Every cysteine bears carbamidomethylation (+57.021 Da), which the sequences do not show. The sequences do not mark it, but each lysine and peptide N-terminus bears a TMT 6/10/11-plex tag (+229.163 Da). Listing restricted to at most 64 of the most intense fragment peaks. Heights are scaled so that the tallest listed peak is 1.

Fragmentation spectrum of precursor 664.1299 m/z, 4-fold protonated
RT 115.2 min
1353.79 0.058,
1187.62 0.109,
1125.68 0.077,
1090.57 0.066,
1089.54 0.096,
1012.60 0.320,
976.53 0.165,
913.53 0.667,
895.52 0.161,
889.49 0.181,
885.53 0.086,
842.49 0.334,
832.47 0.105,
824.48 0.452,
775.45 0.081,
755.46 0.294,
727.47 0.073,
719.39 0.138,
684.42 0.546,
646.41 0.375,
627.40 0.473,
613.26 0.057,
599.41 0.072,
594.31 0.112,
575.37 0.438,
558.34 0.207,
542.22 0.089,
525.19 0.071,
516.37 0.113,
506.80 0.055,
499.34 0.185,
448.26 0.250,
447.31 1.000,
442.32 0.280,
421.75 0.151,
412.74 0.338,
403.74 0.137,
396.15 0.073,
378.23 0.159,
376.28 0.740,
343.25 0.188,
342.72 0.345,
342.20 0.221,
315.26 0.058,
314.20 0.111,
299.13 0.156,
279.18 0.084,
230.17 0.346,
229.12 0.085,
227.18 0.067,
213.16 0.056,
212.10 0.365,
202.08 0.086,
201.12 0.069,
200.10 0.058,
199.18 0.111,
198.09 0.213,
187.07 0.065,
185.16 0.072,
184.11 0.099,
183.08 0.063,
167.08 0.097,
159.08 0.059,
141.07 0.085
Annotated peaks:
141.07 → int(AS-H2O)
159.08 → int(AS)
184.11 → int(PN-CO)
185.16 → int(VL-CO)
187.07 → int(GE)
199.18 → int(LL-CO)
200.10 → int(AQ)
201.12 → int(LD-CO)
202.08 → int(NS)
212.10 → int(PN)
213.16 → int(VL)
227.18 → int(LL)
229.12 → int(LD)
230.17 → cleaved tag
299.13 → int(PNS)
315.26 → a(1)
342.20 → int(LLD)
343.25 → b(1)
376.28 → y(1)
442.32 → b(2)
447.31 → y(2)
499.34 → b(3)
542.22 → int(PNSGGE)
558.34 → y(3)-NH3
575.37 → y(3)
594.31 → y(10) 2+
599.41 → a(4)
627.40 → b(4)
646.41 → y(4)
684.42 → b(5)
727.47 → a(6)
755.46 → b(6)
775.45 → y(5)
824.48 → b(7)-H2O
832.47 → y(6)
842.49 → b(7)
885.53 → a(8)
889.49 → y(7)
895.52 → b(8)-H2O
913.53 → b(8)
976.53 → y(8)
1012.60 → b(9)
1090.57 → y(9)
1125.68 → b(10)
1187.62 → y(10)
1353.79 → b(12)
Best hit: LVGQGASAVLLDLPNSGGEAQAK, 99%
PTMs: only the fixed ones | Intensity explained: 80% | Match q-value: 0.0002 | From protein: 3-hydroxyacyl-CoA dehydrogenase type-2 (HSD17B10, Q99714) | Location: 30-52 | Taxon: Homo sapiens | Precursor neutral mass: 2652.490 Da | Order not shown by the fragments: L11-D12

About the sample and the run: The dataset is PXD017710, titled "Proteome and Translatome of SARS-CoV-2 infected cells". The sample analysed here came from Homo sapiens. Sample details: run type: fraction series; material: cells; fraction: 5. Protein digestion was performed with trypsin. Fragmentation by HCD; spectra measured on Q Exactive HF.